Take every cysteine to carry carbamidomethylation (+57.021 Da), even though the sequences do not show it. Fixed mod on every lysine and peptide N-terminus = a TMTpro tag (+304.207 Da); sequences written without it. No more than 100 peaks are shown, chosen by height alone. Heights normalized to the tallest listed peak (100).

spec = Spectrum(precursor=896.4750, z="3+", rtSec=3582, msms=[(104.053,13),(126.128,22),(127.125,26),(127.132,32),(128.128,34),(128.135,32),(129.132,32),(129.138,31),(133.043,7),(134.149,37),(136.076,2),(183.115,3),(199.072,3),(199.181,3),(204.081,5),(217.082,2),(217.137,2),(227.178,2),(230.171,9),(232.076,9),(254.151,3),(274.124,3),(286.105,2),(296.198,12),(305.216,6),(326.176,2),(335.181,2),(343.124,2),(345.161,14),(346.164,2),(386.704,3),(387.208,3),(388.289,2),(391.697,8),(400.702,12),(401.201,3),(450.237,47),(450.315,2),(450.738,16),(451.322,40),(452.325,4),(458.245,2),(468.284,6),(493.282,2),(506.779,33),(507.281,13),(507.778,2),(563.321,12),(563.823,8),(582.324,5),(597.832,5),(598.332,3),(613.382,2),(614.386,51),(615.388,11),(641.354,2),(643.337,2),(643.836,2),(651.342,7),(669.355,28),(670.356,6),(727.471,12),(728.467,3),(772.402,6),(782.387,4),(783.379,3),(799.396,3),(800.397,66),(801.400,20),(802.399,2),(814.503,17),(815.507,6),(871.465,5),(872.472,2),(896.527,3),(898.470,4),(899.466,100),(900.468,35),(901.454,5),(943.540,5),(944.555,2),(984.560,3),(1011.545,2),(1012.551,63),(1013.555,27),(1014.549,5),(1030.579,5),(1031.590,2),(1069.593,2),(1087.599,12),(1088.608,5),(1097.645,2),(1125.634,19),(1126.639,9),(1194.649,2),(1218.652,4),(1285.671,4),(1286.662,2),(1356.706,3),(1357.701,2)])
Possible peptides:
1) YNSMVLICALMGSESLYK (prob. 0.99)
Modifications: only the fixed ones
Molecular formula: C107[13C]14H197N23[15N]4O34S3
Calculated monoisotopic mass: 2686.4029 Da
Backbone bonds with an ion: 17 of 17
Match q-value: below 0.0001
Taxon: Mus musculus
Observed mass: 2686.403 Da
Residues the ladder does not order: none
Explained peaks: immonium M at 104.053 | reporter at 126.128 | reporter at 127.125 | reporter at 127.132 | reporter at 128.128 | reporter at 128.135 | reporter at 129.132 | reporter at 129.138 | immonium C(cam) at 133.043 | reporter at 134.149 | immonium Y at 136.076 | int. SE-H2O at 199.072 | int. LI-CO at 199.181 | int. CA-CO at 204.081 | int. SE at 217.082 | int. LI at 227.178 | int. CA at 232.076 | int. IC at 274.124 | intact tag at 305.216 | int. ICA at 345.161 | int. ICA 13C at 346.164 | int. LIC at 387.208 | y1+ at 451.322 | y1+ 13C at 452.325 | int. LICA at 458.245 | b1+ at 468.284 | b2+ at 582.324 | y2+ at 614.386 | y2+ 13C at 615.388 | a3+ at 641.354 | b3-H2O+ at 651.342 | b3+ at 669.355 | b3+ 13C at 670.356 | y3+ at 727.471 | a4+ at 772.402 | b4-H2O+ at 782.387 | b4+ at 800.397 | b4+ 13C at 801.400 | b4+ 13C2 at 802.399 | y4+ at 814.503 | y4+ 13C at 815.507 | a5+ at 871.465 | a5+ 13C at 872.472 | b5+ at 899.466 | b5+ 13C at 900.468 | y5+ at 943.540 | a6+ at 984.560 | b6+ at 1012.551 | b6+ 13C at 1013.555 | y6+ at 1030.579 | y6+ 13C at 1031.590 | y7-H2O+ at 1069.593 | y7+ at 1087.599 | y7+ 13C at 1088.608 | a7+ at 1097.645 | b7+ at 1125.634 | b7+ 13C at 1126.639 | y8+ at 1218.652 | b8+ at 1285.671 | b9+ at 1356.706 | b9+ 13C at 1357.701

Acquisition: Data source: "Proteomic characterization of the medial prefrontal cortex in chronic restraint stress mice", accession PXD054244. Taxonomy: Mus musculus. Conditions of this sample: material: medial prefrontal cortex. The enzyme used for digestion was trypsin. The mass spectrometer used for acquisition was Orbitrap Fusion Lumos.